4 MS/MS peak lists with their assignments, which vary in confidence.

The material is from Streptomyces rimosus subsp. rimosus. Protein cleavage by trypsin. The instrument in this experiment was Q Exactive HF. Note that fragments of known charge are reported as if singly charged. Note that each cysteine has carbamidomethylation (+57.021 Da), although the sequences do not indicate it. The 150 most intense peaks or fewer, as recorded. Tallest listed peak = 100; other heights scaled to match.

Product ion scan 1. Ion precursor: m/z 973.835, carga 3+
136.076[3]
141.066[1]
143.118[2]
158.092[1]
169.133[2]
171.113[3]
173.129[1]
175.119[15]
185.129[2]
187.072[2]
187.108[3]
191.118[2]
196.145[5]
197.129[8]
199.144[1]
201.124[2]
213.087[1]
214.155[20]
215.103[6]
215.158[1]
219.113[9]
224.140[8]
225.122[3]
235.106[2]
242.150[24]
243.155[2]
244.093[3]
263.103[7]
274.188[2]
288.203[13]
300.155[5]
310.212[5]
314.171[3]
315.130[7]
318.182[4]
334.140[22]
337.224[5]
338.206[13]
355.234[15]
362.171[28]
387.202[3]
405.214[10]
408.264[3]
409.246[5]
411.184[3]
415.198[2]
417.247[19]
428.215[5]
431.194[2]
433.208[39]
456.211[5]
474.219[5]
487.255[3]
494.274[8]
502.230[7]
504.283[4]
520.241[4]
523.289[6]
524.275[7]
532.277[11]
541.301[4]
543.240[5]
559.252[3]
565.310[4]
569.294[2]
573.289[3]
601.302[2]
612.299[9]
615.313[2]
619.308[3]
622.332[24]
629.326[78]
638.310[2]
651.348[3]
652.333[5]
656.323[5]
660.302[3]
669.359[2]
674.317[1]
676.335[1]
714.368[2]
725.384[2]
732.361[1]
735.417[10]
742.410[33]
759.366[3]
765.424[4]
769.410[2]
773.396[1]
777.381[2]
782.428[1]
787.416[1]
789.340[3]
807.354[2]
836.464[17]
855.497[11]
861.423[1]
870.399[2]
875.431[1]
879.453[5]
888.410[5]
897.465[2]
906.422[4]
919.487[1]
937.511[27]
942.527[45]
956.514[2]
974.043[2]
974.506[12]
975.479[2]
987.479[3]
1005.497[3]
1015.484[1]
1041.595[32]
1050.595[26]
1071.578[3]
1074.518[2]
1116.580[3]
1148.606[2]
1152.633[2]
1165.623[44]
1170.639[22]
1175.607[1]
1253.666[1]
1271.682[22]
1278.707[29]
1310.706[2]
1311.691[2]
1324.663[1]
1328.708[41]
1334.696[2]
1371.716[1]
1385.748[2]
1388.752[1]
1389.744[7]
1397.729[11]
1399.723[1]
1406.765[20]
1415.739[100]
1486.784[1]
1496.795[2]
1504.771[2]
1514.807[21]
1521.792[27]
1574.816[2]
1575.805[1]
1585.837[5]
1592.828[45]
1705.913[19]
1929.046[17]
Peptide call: unidentified
Precursor neutral mass: 2918.483 Da

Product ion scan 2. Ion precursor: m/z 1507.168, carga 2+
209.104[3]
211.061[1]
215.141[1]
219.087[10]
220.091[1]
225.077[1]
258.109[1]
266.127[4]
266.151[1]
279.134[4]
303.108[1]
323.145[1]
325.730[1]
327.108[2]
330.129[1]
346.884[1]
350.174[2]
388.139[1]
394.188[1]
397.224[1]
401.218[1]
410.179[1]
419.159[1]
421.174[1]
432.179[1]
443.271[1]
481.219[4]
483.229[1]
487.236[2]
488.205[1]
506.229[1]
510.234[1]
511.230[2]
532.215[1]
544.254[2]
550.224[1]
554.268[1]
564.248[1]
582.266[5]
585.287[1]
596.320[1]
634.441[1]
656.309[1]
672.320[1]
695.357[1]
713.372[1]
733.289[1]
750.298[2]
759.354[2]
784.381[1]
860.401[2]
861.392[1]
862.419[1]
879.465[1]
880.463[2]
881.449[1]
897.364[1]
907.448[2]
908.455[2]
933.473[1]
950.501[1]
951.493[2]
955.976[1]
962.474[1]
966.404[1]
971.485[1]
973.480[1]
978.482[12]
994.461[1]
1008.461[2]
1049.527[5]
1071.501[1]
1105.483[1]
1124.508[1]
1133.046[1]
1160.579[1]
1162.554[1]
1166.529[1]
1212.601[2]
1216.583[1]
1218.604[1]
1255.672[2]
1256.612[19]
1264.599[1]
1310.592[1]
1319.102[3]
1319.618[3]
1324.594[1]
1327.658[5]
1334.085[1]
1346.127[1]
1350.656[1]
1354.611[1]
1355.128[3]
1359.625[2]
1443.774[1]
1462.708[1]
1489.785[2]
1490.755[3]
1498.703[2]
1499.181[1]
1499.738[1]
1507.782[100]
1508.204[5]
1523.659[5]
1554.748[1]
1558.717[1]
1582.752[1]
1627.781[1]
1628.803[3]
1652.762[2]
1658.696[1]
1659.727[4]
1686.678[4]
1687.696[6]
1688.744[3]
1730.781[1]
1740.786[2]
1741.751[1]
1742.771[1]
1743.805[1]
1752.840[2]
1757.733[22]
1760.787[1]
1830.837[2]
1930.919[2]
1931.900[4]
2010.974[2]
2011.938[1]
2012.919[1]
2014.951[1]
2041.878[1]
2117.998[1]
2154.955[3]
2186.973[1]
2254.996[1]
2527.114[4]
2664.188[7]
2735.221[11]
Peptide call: no confident match
Precursor neutral mass: 3012.321 Da

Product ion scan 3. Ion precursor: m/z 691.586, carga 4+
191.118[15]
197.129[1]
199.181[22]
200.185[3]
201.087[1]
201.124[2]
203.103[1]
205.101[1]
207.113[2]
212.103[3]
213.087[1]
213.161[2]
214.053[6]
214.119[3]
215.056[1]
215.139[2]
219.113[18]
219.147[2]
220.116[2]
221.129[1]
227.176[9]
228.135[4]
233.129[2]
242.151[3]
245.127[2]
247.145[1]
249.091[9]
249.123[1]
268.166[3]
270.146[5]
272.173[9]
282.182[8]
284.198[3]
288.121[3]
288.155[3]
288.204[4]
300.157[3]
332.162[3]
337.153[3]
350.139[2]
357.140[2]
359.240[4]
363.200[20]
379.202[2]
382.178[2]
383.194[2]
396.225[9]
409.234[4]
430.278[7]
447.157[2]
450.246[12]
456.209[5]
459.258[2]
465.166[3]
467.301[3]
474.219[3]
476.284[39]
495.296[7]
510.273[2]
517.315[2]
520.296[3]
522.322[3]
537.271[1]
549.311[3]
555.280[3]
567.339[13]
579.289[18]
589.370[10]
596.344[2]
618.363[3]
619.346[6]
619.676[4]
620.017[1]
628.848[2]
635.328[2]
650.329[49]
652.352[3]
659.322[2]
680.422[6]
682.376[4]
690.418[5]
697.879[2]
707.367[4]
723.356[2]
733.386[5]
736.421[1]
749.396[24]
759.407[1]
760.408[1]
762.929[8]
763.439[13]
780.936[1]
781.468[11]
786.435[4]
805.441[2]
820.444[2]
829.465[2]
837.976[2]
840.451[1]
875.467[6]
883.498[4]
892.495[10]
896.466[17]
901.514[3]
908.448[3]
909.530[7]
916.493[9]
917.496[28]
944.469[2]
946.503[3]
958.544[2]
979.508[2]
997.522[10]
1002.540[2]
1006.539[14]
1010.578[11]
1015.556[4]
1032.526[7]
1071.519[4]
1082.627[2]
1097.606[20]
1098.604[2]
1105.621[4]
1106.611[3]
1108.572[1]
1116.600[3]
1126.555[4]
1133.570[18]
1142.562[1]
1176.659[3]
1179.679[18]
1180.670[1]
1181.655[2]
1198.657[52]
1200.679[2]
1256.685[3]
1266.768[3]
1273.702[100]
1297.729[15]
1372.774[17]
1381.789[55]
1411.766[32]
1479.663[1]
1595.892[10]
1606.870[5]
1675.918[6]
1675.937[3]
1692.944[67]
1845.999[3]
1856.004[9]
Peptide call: no reliable match
Precursor neutral mass: 2762.315 Da

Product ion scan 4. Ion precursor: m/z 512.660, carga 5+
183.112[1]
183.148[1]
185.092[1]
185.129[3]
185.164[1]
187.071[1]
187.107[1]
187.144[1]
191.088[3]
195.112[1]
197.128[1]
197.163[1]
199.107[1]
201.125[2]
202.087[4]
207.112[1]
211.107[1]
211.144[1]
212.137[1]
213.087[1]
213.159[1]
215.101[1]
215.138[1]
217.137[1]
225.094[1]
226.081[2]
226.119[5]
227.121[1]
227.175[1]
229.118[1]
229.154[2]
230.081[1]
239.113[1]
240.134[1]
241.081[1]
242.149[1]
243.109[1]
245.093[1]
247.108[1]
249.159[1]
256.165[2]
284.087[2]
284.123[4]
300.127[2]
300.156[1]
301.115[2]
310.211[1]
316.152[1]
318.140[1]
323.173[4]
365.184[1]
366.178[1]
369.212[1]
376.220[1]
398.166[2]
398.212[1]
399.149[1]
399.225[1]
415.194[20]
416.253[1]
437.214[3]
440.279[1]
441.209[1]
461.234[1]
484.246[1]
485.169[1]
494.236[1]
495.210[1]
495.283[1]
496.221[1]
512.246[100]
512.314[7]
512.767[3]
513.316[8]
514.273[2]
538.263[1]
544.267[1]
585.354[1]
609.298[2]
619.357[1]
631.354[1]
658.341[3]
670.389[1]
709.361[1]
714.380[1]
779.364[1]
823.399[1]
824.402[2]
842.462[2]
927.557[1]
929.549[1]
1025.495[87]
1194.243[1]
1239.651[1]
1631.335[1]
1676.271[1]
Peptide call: not identified
Precursor neutral mass: 2558.264 Da